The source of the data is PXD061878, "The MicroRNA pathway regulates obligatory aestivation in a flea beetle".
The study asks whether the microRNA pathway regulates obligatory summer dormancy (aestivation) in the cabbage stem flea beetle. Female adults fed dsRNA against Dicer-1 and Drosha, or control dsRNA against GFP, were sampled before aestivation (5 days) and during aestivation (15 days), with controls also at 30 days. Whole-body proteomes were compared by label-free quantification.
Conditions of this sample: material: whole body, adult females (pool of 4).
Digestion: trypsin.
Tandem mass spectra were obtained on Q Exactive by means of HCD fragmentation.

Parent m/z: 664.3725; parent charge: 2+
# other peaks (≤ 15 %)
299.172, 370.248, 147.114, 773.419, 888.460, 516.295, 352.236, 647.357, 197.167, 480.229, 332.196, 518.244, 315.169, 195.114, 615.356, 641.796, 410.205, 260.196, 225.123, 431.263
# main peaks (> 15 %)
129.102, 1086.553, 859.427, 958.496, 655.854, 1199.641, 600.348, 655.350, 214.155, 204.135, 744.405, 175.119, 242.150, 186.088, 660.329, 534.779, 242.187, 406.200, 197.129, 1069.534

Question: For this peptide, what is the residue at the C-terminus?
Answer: That is arginine (R).

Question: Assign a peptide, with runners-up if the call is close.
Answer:
#1 KLQVDEVNNIR 0.99

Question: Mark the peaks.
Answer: y1 +R = 175.119 | y4 +NNI = 516.295 | y5 +V = 615.356 | y6 +E = 744.405 | y7 +D = 859.427 | y8 +V = 958.496 | y9 +Q = 1086.553 | y10 +L = 1199.641 | b2 +KL = 242.187 | b3 +Q = 370.248 | y9-NH3 = 1069.534 | y9-H2O(2+) = 534.779 | b3-H2O = 352.236 | parent-NH3(2+) = 655.854
Likely also present: QLGQQLNDVQGK, 2+, precursor 664.35. Ions: y1 = 147.114 | y2 = 204.135 | b2 = 242.150 | b3 = 299.172 | y3 = 332.196 | y4 = 431.263 | y6 = 660.329 | y7 = 773.419